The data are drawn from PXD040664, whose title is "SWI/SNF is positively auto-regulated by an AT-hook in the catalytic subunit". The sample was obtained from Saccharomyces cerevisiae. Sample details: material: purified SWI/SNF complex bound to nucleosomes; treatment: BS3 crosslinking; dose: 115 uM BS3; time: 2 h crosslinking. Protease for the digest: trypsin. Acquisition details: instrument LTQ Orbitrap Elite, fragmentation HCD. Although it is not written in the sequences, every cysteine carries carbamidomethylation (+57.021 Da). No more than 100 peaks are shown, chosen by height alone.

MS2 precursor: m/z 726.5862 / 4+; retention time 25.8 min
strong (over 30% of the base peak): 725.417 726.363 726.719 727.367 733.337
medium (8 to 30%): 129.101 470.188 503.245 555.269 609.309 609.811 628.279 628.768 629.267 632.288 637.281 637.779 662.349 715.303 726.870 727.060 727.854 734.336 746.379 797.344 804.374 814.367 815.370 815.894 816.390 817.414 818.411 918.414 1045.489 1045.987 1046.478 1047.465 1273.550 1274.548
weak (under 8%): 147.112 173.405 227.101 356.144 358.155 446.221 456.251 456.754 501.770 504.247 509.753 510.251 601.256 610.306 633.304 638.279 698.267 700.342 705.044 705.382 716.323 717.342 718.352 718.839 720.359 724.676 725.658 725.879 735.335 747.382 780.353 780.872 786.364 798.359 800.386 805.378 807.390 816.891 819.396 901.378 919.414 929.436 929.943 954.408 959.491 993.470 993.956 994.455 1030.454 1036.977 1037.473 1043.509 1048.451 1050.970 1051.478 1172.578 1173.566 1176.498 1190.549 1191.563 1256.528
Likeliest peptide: NKENDNVPSTKFNAAPEENATEGPSDK [99%]
Modifications: none
Explained intensity: 44%
Cleavages seen: 13 of 26
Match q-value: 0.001
Protein match: Transcription regulatory protein SNF12 (SNF12, P53628)
Taxon: Saccharomyces cerevisiae
Matched peaks: 147.11 is y1; 446.22 is y4; 503.25 is y5; 632.29 is y6; 733.34 is y7; 804.37 is y8; 918.41 is y9; 1047.47 is y10; 1176.50 is y11; 1273.55 is y12; 637.28 is y12^2; 1045.49 is y20^2; 601.26 is b5; 715.30 is b6; 358.16 is b6^2; 814.37 is b7; 815.89 is b15^2; 993.47 is b18^2; 129.10 is y1-H2O; 716.32 is y7-NH3; 786.36 is y8-H2O; 901.38 is y9-NH3; 1256.53 is y12-NH3; 628.28 is y12-H2O^2; 628.77 is y12-NH3^2; 1036.98 is y20-NH3^2; 698.27 is b6-NH3; 797.34 is b7-NH3; 807.39 is b15-NH3^2; 227.10 is internal PE; 356.14 is internal PEE; 470.19 is internal PEEN; 504.25 is y5 iso1; 629.27 is y12-NH3^2 iso1; 637.78 is y12^2 iso1; 638.28 is y12^2 iso2; 734.34 is y7 iso1; 735.34 is y7 iso2; 805.38 is y8 iso1; 815.37 is b7 iso1; 816.39 is b15^2 iso1; 816.89 is b15^2 iso2; 919.41 is y9 iso1; 1037.47 is y20-NH3^2 iso1; 1045.99 is y20^2 iso1; 1274.55 is y12 iso1